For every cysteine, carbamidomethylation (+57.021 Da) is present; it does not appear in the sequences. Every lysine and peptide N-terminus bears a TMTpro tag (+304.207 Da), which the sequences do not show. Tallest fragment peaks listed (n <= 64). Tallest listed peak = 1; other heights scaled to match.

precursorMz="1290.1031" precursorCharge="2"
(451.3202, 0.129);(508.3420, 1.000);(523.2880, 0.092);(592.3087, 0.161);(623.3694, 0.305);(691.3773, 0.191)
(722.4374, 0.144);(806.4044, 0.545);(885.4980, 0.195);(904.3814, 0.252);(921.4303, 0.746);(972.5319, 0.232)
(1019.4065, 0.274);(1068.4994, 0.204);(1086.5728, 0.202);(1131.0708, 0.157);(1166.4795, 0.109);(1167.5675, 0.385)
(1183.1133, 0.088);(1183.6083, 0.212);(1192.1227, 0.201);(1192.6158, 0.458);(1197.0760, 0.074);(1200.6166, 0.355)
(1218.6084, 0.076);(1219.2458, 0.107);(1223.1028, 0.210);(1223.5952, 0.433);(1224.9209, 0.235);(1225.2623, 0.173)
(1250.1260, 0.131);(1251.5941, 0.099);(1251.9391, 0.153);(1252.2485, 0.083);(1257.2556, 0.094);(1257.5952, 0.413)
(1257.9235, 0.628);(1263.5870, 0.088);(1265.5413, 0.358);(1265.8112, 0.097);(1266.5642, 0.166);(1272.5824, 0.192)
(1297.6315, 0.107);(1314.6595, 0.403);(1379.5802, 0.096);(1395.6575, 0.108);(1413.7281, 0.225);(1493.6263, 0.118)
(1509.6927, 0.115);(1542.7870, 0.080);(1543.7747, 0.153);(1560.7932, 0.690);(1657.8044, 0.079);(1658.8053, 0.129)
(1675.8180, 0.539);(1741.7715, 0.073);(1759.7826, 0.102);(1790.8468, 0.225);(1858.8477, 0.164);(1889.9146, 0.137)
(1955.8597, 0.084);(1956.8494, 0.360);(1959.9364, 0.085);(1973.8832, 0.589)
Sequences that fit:
1. SMS(ph)VDDFVNNNSYVDGK	0.75
2. S(ph)MSVDDFVNNNSYVDGK	0.25
Protein match: Inner membrane complex protein 1f, putative (PF3D7_1351700, A0A5K1K988) | Position in protein: 886-902 | Precursor neutral mass: 2578.192 Da
Identified fragments, taking the likeliest candidate: 508.3420 y2, 921.4303 b6-H3PO4, 1560.7932 y11, 1973.8832 b15-H3PO4, 806.4044 b5-H3PO4, 1675.8180 y12, 1314.6595 y9, 1167.5675 b8-H3PO4, 1956.8494 b14, 1265.5413 b8, 1200.6166 y8, 623.3694 y3, 1019.4065 b6, 904.3814 b5, 972.5319 y6, 1790.8468 y13, 1413.7281 y10, 1068.4994 b7-H3PO4, 1086.5728 y7, 885.4980 y5, 691.3773 b4-H3PO4, 1858.8477 b14-H3PO4, 592.3087 b3-H3PO4, 1543.7747 y11-NH3, 722.4374 y4, 1889.9146 y14, 451.3202 y1, 1658.8053 y12-NH3, 1493.6263 b10, 1509.6927 b11-H3PO4, 1166.4795 b7, 1395.6575 b10-H3PO4, 1297.6315 y9-NH3, 1759.7826 b13-H3PO4, 1379.5802 b9, 523.2880 b2, 1542.7870 y11-H2O, 1657.8044 y12-H2O

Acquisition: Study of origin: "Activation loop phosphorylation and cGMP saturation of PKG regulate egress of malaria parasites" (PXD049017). The sample under study is from Plasmodium falciparum 3D7. Recorded for this sample: strain: 3D7; material: schizonts; treatment: compound 2 for 2 h then washout for 15 min; extract: phosphopeptides (SMOAC TiO2 and Fe-NTA), high pH reversed-phase fraction; tmt mix: PKG-GFP control, pkg T695A and pkg T695E lines (rapamycin treated), 3 biological x 2 technical replicates; fraction: 4. Proteolysis was carried out with trypsin. Acquired on Orbitrap Eclipse with CID.